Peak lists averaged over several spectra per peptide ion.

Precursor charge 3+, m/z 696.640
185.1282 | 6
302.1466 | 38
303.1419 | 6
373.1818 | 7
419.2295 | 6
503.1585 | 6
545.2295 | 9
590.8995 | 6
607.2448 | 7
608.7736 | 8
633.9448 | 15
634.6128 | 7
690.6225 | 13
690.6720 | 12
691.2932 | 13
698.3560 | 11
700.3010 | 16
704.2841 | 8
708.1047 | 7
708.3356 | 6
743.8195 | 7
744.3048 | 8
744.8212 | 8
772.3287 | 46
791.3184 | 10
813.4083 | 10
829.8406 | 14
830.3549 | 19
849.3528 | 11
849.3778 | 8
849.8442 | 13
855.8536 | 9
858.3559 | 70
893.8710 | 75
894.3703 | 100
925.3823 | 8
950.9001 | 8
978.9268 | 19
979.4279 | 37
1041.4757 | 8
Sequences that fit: {"MGLAGDGSADTAHLSNNEN(+0.98)GR": "possible", "MGLAGDGSADTAHLSNN(+0.98)ENGR": "unlikely", "MGLAGDGSADTAHLSN(+0.98)NENGR": "unlikely"}
These differ only in where the modification sits.
Marked peaks, taking the likeliest candidate: y6 (704.2841), y7 (791.3184), y13^2 (700.3010), y14^2 (743.8195), y15^2 (772.3287), y16^2 (829.8406), y17^2 (858.3559), y18^2 (893.8710), y19^3 (633.9448), y20^2 (978.9268), b3 (302.1466), b4 (373.1818), b6 (545.2295), y13-H2O^2 (691.2932), y17-H2O^2 (849.3528), y17-NH3^2 (849.8442), precursor-H2O^3 (690.6225), internal-LA (185.1282), y16^2+i (830.3549), y18^2+i (894.3703), y20^2+i (979.4279)

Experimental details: Organism(s): Zea mays. Peptide fragmentation: CID.